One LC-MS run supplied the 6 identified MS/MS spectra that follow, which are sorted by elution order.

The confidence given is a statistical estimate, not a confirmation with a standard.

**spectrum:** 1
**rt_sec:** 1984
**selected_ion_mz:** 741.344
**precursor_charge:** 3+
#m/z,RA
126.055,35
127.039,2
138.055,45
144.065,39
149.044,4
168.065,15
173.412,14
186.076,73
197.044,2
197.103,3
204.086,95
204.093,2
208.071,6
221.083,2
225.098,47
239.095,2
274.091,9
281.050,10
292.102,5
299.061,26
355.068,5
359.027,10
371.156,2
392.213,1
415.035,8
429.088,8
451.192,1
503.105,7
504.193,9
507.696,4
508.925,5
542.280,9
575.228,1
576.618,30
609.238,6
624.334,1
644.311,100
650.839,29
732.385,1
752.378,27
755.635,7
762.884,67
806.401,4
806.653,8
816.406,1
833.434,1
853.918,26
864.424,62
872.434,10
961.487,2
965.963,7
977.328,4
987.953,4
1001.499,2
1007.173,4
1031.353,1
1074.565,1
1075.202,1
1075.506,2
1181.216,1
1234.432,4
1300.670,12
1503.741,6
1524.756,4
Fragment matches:
- 392.213: y4
- 732.385: y7
- 833.434: y8
- 961.487: y9
- 1074.565: y10
- 1300.670: y12
- 650.839: y12²⁺
- 225.098: b2
- 451.192: b4
- 816.406: y8-NH3
- 1001.499: b9-NH3
- 197.103: a2
- 138.055: oxonium HexNAc fragment
- 144.065: oxonium HexNAc fragment
- 168.065: oxonium HexNAc-2H2O
- 186.076: oxonium HexNAc-H2O
- 204.086: oxonium HexNAc
- 274.091: oxonium NeuAc-H2O
- 292.102: oxonium NeuAc
- 508.925: Y0³⁺
- 576.618: Y1³⁺
- 762.884: Y0²⁺
- 864.424: Y1²⁺
- 1524.756: Y0
Suggested sequence: SHPELQTPKDSTGK with O-linked sugar of composition HexNAc2NeuAc1 (+697.254 Da) (unlocalised)
Conf.: strong

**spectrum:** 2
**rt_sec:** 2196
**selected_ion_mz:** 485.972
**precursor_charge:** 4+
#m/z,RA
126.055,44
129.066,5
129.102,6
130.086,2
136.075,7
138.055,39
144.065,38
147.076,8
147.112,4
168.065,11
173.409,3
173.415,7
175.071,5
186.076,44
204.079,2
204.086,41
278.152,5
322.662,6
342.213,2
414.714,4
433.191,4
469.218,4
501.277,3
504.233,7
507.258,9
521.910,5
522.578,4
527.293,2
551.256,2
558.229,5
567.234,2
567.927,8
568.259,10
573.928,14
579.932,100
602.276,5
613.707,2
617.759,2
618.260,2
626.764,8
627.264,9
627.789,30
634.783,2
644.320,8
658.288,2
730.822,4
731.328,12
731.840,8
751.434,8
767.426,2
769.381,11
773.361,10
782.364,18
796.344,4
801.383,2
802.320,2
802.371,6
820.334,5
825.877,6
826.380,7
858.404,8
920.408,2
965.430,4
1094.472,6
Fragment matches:
- 147.112: y1
- 278.152: y2
- 507.258: y4
- 644.320: y5
- 322.662: y5²⁺
- 773.361: y6
- 504.233: y8²⁺
- 731.840: y12²⁺
- 782.364: y13²⁺
- 521.910: y13³⁺
- 825.877: y14²⁺
- 175.071: b2
- 731.328: b7
- 802.371: b8
- 965.430: b9
- 1094.472: b10
- 730.822: b13²⁺
- 796.344: b14²⁺
- 129.102: y1-H2O
- 130.086: y1-NH3
- 147.076: a2
- 138.055: oxonium HexNAc fragment
- 144.065: oxonium HexNAc fragment
- 168.065: oxonium HexNAc-2H2O
- 186.076: oxonium HexNAc-H2O
- 204.086: oxonium HexNAc
- 579.932: Y0³⁺
- 136.075: imm. Y
- 826.380: y14²⁺ isotope
Suggested sequence: SSTSRPDAYEHTQMK with O-linked sugar of composition HexNAc1 (+203.079 Da) (unlocalised)
Conf.: strong

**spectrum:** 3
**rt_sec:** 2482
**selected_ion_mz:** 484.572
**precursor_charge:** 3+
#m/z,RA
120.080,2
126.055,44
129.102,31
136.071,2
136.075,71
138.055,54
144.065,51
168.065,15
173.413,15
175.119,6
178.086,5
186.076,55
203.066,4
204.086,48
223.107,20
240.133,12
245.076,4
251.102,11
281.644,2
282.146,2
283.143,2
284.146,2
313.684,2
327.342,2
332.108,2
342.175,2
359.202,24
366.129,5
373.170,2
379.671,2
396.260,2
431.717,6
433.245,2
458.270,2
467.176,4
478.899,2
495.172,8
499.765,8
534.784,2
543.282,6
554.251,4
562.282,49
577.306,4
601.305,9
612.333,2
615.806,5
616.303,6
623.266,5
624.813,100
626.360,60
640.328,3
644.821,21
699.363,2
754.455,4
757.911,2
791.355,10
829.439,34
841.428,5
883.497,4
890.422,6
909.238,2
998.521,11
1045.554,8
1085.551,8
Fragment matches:
- 175.119: y1
- 359.202: y3
- 458.270: y4
- 626.360: y6
- 313.684: y6²⁺
- 754.455: y7
- 883.497: y8
- 998.521: y9
- 499.765: y9²⁺
- 1085.551: y10
- 543.282: y10²⁺
- 251.102: b2
- 366.129: b3
- 495.172: b4
- 623.266: b5
- 791.355: b7
- 890.422: b8
- 342.175: y3-NH3
- 433.245: y8-H2O²⁺
- 223.107: a2
- 467.176: a4
- 138.055: oxonium HexNAc fragment
- 144.065: oxonium HexNAc fragment
- 168.065: oxonium HexNAc-2H2O
- 186.076: oxonium HexNAc-H2O
- 204.086: oxonium HexNAc
- 624.813: Y0²⁺
- 203.066: internal SD
- 245.076: internal DE
- 332.108: internal SDE
- 373.170: internal DEK
- 396.260: internal KPAV
- 136.075: imm. Y
Suggested sequence: YSDEKPAVPSR plus O-linked sugar of composition HexNAc1 (+203.079 Da), site not determined
Conf.: strong

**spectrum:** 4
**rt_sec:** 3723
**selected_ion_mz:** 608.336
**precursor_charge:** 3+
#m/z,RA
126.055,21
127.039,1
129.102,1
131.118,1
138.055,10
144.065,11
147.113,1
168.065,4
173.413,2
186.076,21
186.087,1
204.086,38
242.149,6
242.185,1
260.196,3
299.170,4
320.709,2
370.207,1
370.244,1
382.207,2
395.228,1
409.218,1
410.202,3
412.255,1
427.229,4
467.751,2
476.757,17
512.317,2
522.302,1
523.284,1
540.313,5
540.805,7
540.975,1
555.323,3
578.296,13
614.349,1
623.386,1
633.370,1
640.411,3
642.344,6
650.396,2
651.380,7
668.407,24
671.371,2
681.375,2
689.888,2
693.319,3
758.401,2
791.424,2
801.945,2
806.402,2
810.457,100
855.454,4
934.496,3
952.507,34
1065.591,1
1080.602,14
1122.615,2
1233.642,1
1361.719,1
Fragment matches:
- 147.113: y1
- 260.196: y2
- 614.349: y6
- 671.371: y7
- 758.401: y8
- 855.454: y9
- 952.507: y10
- 476.757: y10²⁺
- 1065.591: y11
- 1122.615: y12
- 242.185: b2
- 370.244: b3
- 555.323: b5
- 668.407: b6
- 129.102: y1-H2O
- 934.496: y10-H2O
- 467.751: y10-H2O²⁺
- 1233.642: y13-NH3
- 650.396: b6-H2O
- 651.380: b6-NH3
- 640.411: a6
- 138.055: oxonium HexNAc fragment
- 144.065: oxonium HexNAc fragment
- 168.065: oxonium HexNAc-2H2O
- 186.076: oxonium HexNAc-H2O
- 204.086: oxonium HexNAc
- 810.457: Y0²⁺
- 186.087: internal QG
- 242.149: internal LQ
- 299.170: internal QGI
- 370.207: internal LQQ
- 395.228: internal IPPS
- 410.202: internal PSGPA
- 427.229: internal LQQG
Suggested sequence: KLQQGIPPS(O-HexNAc1)GPAGELK
Conf.: strong
PTMs: O-linked sugar of composition HexNAc1 on S9
From protein: Nucleobindin-2 (NUCB2, P80303)
Order taken from the database: K1-L2, P11-E14

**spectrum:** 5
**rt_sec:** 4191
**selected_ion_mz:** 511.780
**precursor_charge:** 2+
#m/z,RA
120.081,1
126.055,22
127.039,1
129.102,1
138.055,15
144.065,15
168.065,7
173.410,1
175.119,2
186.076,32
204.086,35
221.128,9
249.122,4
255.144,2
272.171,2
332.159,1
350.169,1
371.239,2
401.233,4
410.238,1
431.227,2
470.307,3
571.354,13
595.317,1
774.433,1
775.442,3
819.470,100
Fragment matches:
- 175.119: y1
- 272.171: y2
- 371.239: y3
- 470.307: y4
- 571.354: y5
- 249.122: b2
- 350.169: b3
- 255.144: y2-NH3
- 332.159: b3-H2O
- 431.227: b4-H2O
- 221.128: a2
- 138.055: oxonium HexNAc fragment
- 144.065: oxonium HexNAc fragment
- 168.065: oxonium HexNAc-2H2O
- 186.076: oxonium HexNAc-H2O
- 204.086: oxonium HexNAc
- 410.238: Y0²⁺
- 819.470: Y0
- 120.081: imm. F
Suggested sequence: TFTVVPR + O-linked sugar of composition HexNAc1 (+203.079 Da) (site open)
Conf.: strong

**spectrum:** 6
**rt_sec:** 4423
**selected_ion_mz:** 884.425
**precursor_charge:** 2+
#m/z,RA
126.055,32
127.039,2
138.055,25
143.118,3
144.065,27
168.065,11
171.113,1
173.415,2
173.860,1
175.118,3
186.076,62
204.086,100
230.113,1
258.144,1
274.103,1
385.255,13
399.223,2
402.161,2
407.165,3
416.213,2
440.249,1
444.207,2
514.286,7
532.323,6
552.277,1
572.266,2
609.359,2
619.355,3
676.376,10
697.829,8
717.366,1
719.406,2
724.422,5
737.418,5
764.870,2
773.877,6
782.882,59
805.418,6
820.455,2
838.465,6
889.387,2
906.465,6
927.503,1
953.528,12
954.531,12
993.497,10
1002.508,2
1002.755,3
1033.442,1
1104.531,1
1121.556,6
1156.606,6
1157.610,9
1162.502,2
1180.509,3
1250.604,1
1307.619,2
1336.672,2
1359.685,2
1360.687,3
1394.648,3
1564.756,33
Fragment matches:
- 175.118: y1
- 385.255: y3
- 532.323: y4
- 619.355: y5
- 676.376: y6
- 805.418: y7
- 906.465: y8
- 993.497: y9
- 1121.556: y10
- 1250.604: y11
- 1307.619: y12
- 1394.648: y13
- 697.829: y13²⁺
- 171.113: b2
- 258.144: b3
- 444.207: b5
- 572.266: b6
- 889.387: b9
- 1033.442: b11
- 1180.509: b12
- 1104.531: y10-NH3
- 552.277: y10-H2O²⁺
- 1162.502: b12-H2O
- 143.118: a2
- 416.213: a5
- 138.055: oxonium HexNAc fragment
- 144.065: oxonium HexNAc fragment
- 168.065: oxonium HexNAc-2H2O
- 186.076: oxonium HexNAc-H2O
- 204.086: oxonium HexNAc
- 782.882: Y0²⁺
- 1564.756: Y0
- 274.103: internal SGE
- 402.161: internal SGEQ
Suggested sequence: GISGEQSTEGSFPLR with O-linked sugar of composition HexNAc1 (+203.079 Da); the site is not settled
Conf.: strong

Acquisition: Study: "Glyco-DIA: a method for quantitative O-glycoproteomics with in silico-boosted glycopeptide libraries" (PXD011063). In terms of species, the sample is from Homo sapiens. enzyme=trypsin. Acquisition details: instrument Orbitrap Fusion, fragmentation HCD.